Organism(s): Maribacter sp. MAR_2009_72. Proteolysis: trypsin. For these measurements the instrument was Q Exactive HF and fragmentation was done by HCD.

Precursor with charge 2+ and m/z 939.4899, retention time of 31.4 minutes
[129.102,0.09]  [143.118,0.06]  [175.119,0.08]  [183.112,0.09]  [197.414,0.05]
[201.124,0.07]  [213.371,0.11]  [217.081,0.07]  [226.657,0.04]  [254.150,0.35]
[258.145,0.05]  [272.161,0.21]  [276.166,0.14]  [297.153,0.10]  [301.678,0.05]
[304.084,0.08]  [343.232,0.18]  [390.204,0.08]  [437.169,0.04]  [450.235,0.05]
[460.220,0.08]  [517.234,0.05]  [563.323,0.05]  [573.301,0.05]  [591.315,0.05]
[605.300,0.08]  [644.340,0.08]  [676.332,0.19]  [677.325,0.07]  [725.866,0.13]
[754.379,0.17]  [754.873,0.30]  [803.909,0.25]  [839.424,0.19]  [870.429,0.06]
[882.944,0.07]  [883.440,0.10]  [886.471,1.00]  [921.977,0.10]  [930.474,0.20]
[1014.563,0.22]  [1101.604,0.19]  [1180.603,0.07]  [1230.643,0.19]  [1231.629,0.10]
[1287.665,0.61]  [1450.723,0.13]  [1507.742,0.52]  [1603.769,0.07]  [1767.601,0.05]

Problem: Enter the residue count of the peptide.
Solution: 18 residues in total.

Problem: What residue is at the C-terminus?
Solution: R = arginine.

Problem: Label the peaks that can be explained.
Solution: 175.12 = y1+, 183.11 = b2-H2O+, 201.12 = b2+, 217.08 = ES internal, 254.15 = b3-H2O+, 258.15 = SAV internal, 272.16 = b3+, 276.17 = y2+, 390.20 = y3+, 437.17 = YGES internal, 573.30 = b6-H2O+, 591.32 = b6+, 605.30 = y5+, 644.34 = y12++, 676.33 = y6+, 725.87 = y13++, 754.38 = y14++, 803.91 = y15++, 839.42 = y16++, 882.94 = y17++, 883.44 = y17++ M+1, 886.47 = y8+, 930.47 = parent-H2O++, 1014.56 = y9+, 1101.60 = y10+, 1230.64 = y11+, 1287.67 = y12+, 1450.72 = y13+, 1507.74 = y14+

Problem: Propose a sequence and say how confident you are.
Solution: LSAVGYGESKPIATNNTR (confidence 0.99)

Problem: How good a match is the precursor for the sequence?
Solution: The theoretical m/z is 939.4894, which gives an error of +0.5 ppm.